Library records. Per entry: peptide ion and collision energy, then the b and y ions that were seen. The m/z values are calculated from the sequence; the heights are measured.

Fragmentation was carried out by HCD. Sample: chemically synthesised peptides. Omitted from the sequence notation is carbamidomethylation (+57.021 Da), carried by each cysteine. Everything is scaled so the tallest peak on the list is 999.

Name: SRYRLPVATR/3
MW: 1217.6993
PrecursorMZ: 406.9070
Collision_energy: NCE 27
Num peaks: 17
175.119 335 y1
244.140 89 b2
272.166 422 y5 2+
276.167 67 y2
282.156 625 b4 2+
328.708 33 y6 2+
338.698 170 b5 2+
347.204 579 y3
387.224 241 b6 2+
436.759 114 b7 2+
446.272 329 y4
472.277 219 b8 2+
488.290 691 y8 2+
522.801 291 b9 2+
543.325 999 y5
563.305 22 b4
656.409 174 y6

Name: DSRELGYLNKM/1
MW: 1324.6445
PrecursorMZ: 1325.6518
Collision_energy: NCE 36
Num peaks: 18
203.066 13 b2
278.153 59 y2
359.167 117 b3
392.196 100 y3
488.210 101 b4
505.280 65 y4
601.294 52 b5
658.315 51 b6
668.344 35 y5
725.365 97 y6
821.379 61 b7
838.449 36 y7
934.463 49 b8
967.492 43 y8
1048.506 80 b9
1123.593 38 y9
1176.601 524 b10
1210.625 999 y10

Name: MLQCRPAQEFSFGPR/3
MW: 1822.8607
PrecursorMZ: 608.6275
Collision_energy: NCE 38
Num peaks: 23
175.119 160 y1
245.132 141 b2
272.172 70 y2
329.193 212 y3
373.190 40 b3
476.262 205 y4
493.239 9 b8 2+
563.294 402 y5
568.280 59 y10 2+
646.331 122 y11 2+
689.322 38 b5
710.362 332 y6
726.346 523 y12 2+
790.375 999 y13 2+
825.382 22 b14 2+
839.405 217 y7
846.917 460 y14 2+
857.412 27 b7
967.463 87 y8
985.471 34 b8
1038.500 70 y9
1114.513 37 b9
1135.553 460 y10

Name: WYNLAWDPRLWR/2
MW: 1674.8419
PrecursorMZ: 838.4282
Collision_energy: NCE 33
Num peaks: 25
175.119 89 y1
350.150 91 b2
361.198 20 y2
464.193 176 b3
474.282 30 y3
514.775 11 y7 2+
550.293 18 y8 2+
577.277 63 b4
606.835 19 y9 2+
648.314 81 b5
663.857 42 y10 2+
727.436 999 y5
745.389 37 y11 2+
751.372 3 b11 2+
834.393 23 b6
842.463 23 y6
949.420 116 b7
1028.542 26 y7
1099.580 34 y8
1202.574 10 b9
1212.664 10 y9
1315.658 5 b10
1326.707 18 y10
1489.770 4 y11
1501.738 25 b11

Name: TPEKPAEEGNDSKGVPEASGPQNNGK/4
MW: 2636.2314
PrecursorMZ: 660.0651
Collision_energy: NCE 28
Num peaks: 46
147.113 31 y1
199.108 108 b2
204.134 70 y2
318.177 65 y3
328.150 46 b3
329.169 794 y6 2+
357.680 576 y7 2+
377.193 54 b7 2+
401.196 399 y8 2+
432.220 155 y4
436.715 129 y9 2+
441.714 74 b8 2+
456.245 101 b4
470.225 34 b9 2+
527.246 27 b10 2+
546.265 89 b16 3+
549.762 472 y11 2+
560.279 112 y5
584.759 82 b11 2+
589.279 142 b17 3+
612.958 245 b18 3+
641.969 128 b19 3+
657.331 833 y6
660.976 999 b20 3+
693.327 65 b21 3+
714.353 599 y7
720.834 92 b14 2+
735.371 57 y15 2+
753.378 96 b7
770.368 667 b15 2+
792.884 58 y16 2+
801.385 557 y8
813.718 67 y24 3+
846.069 101 y25 3+
849.906 45 y17 2+
872.422 231 y9
878.416 95 y18 2+
882.420 65 b8
883.416 626 b17 2+
918.934 422 b18 2+
939.442 53 b9
962.450 172 b19 2+
990.961 153 b20 2+
1001.465 53 y10
1098.517 130 y11
1168.512 37 b11

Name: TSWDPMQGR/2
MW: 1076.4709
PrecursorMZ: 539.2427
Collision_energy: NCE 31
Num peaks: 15
175.119 19 y1
189.087 115 b2
232.140 28 y2
246.123 30 y4 2+
294.650 135 y5 2+
352.163 15 y6 2+
360.199 27 y3
375.166 6 b3
445.203 22 y7 2+
490.193 27 b4
491.239 31 y4
588.292 999 y5
703.319 259 y6
889.398 202 y7
976.431 27 y8

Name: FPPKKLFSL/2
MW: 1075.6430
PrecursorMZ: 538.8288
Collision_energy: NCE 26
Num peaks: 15
132.102 57 y1
219.134 82 y2
245.128 379 b2
356.231 18 b6 2+
366.202 25 y3
416.768 159 y7 2+
429.765 14 b7 2+
465.295 739 y8 2+
473.281 31 b8 2+
607.381 33 y5
711.455 26 b6
735.476 22 y6
832.529 999 y7
858.524 49 b7
929.582 59 y8

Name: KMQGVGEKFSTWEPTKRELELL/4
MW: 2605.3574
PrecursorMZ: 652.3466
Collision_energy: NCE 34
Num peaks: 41
132.102 999 y1
245.186 463 y2
260.143 272 b2
388.201 270 b3
429.729 22 b8 2+
445.223 96 b4
503.263 143 b9 2+
544.291 295 b5
546.779 77 b10 2+
549.830 406 y9 2+
597.303 127 b11 2+
601.313 122 b6
614.351 58 y10 2+
626.344 23 y15 3+
664.344 30 b17 3+
688.365 56 y17 3+
690.342 166 b12 2+
707.390 99 y11 2+
730.355 348 b7
740.395 50 y19 3+
745.053 56 b19 3+
754.864 112 b13 2+
757.914 80 y12 2+
772.456 80 y6
783.081 93 y20 3+
788.067 355 b20 3+
801.430 314 y13 2+
825.762 98 b21 3+
826.761 100 y21 3+
858.450 163 b8
874.965 214 y14 2+
900.551 66 y7
939.012 44 y15 2+
1001.599 69 y8
1005.519 41 b9
1032.044 47 y17 2+
1092.551 42 b10
1098.652 430 y9
1110.089 47 y19 2+
1181.597 28 b20 2+
1227.694 45 y10

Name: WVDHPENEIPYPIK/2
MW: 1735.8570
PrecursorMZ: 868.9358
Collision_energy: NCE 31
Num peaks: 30
147.113 239 y1
260.197 51 y2
286.155 44 b2
357.250 999 y3
401.182 38 b3
504.215 42 b8 2+
520.313 93 y4
538.241 360 b4
560.757 61 b9 2+
600.319 40 y10 2+
609.283 82 b10 2+
617.366 593 y5
668.848 188 y11 2+
690.815 26 b11 2+
726.362 209 y12 2+
730.450 78 y6
739.341 34 b12 2+
764.336 53 b6
775.896 48 y13 2+
859.492 10 y7
878.379 42 b7
973.535 53 y8
1007.422 275 b8
1120.506 523 b9
1199.631 634 y10
1217.559 24 b10
1336.690 28 y11
1380.622 300 b11
1451.717 59 y12
1590.759 26 b13

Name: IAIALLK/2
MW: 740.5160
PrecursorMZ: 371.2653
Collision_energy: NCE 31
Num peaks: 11
147.113 323 y1
185.128 999 b2
260.197 642 y2
279.205 10 y5 2+
298.213 656 b3
369.250 554 b4
373.281 314 y3
444.318 498 y4
482.334 58 b5
557.402 553 y5
628.439 826 y6